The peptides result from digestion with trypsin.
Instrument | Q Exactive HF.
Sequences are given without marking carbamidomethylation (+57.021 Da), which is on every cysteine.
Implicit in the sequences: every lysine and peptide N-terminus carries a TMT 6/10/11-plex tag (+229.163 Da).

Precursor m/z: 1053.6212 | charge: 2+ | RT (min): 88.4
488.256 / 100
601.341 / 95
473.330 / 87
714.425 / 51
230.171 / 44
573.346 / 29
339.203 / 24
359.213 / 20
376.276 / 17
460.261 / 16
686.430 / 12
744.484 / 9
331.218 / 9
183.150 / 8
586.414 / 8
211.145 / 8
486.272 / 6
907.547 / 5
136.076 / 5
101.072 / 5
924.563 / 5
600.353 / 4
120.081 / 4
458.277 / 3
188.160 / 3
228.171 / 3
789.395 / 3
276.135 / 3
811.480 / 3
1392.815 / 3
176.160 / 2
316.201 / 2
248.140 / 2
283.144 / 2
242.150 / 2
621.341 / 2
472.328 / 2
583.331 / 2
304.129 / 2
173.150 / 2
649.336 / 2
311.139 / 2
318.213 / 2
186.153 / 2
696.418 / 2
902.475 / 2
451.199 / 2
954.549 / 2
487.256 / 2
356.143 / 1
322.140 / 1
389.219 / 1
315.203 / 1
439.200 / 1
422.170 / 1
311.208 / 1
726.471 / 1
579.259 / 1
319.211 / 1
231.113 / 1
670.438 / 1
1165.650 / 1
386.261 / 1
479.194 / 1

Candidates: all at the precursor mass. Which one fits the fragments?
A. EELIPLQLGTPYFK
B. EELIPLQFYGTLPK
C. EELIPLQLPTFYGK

B, which is EELIPLQFYGTLPK. The b and y ion matches total 8 for A, 12 for B and 8 for C.

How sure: 0.99
Fragment matches: 101.07 (imm. Q) | 120.08 (imm. F) | 136.08 (imm. Y) | 183.15 (int(IP-CO)) | 211.15 (int(IP)) | 230.17 (intact tag) | 242.15 (int(LQ)) | 248.14 (int(QF-CO)) | 276.14 (int(QF)) | 283.14 (int(FY-CO)) | 304.13 (int(YGT-H2O)) | 311.14 (int(FY)) | 322.14 (int(YGT)) | 331.22 (a1) | 339.20 (int(PLQ)) | 359.21 (b1) | 376.28 (y1) | 389.22 (int(LQF)) | 439.20 (int(QFY)) | 460.26 (a2) | 473.33 (y2) | 486.27 (int(PLQF)) | 488.26 (b2) | 573.35 (a3) | 583.33 (b3-H2O) | 586.41 (y3) | 601.34 (b3) | 649.34 (int(PLQFY)) | 670.44 (y4-NH3) | 686.43 (a4) | 696.42 (b4-H2O) | 714.43 (b4) | 726.47 (y5-H2O) | 744.48 (y5) | 811.48 (b5) | 907.55 (y6) | 924.56 (b6) | 1165.65 (y8-NH3) | 1392.82 (y10)